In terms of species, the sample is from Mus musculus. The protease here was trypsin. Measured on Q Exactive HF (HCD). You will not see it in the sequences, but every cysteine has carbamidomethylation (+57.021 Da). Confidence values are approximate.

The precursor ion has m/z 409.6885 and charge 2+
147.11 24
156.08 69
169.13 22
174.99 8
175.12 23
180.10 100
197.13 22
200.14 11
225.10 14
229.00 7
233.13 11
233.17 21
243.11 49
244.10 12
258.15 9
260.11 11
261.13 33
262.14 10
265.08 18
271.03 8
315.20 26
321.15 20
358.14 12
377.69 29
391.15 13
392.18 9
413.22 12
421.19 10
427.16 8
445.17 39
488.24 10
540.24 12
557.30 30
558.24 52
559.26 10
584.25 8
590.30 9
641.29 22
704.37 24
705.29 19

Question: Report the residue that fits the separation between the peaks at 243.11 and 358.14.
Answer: Spacing 115.03 -> aspartate (D), residue mass 115.03.

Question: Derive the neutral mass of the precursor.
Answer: Multiplying (m/z − 1.00728) by 2 gives a neutral mass of 817.362 Da.

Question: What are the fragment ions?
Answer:
156.08 → y1 +H
243.11 → y2 +S
358.14 → y3 +D
445.17 → y4 +S
558.24 → y5 +L
705.29 → y6 +M(ox)
261.13 → b2 +LM(ox)
225.10 → y2-H2O
427.16 → y4-H2O
540.24 → y5-H2O
641.29 → y6-CH4SO
197.13 → b2-CH4SO
233.13 → a2
377.69 → p-CH4SO++

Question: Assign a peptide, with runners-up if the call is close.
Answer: LM(ox)LSDSH
Confidence: secure, 99%

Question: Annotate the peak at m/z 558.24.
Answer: The peak at m/z 558.24 is y5: the last 5 residues (LSDSH), charge 1+.

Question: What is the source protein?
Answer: Platelet glycoprotein V (Gp5, Q9QZU3), residues 79 to 85.